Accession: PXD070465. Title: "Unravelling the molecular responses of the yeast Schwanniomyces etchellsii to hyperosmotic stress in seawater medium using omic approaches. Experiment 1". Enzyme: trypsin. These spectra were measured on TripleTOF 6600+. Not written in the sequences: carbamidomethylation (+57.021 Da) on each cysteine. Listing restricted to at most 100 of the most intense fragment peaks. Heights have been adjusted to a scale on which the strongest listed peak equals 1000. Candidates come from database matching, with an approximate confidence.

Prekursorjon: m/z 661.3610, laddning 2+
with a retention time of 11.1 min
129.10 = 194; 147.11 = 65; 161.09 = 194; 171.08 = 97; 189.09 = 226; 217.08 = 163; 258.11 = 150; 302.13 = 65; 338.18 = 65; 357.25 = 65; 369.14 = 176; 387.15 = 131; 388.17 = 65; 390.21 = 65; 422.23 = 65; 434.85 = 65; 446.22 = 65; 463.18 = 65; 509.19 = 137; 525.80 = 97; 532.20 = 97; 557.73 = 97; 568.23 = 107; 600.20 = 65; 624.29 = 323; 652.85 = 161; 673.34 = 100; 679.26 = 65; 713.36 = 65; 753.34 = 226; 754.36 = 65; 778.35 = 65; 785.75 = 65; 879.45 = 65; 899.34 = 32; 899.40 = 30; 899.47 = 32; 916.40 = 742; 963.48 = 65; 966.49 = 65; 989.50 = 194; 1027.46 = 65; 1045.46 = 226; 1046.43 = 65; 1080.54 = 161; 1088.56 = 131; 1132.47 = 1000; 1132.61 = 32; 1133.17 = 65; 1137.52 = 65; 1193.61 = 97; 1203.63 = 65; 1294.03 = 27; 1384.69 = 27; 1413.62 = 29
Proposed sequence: KLNSLNTSMVSK, 90%
Theoretical neutral mass: 1320.7071 Da
Matched intensity: 13%
Bond coverage: 6 of 11
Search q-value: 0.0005
Neutral mass: 1320.707 Da
Stretches of unproven order: L5-M9, S11-K12
Interpreted peaks: b9 = 989.50; precursor-17^2 = 652.85; y10 = 1080.54; b10 = 1088.56; y11 = 1193.61; y8 = 879.45; y9 = 966.49
Probably mixed in: STSEYESDFQK (2+, m/z 660.78): y3 = 422.23; y5 = 624.29; y7 = 916.40; y9 = 1132.47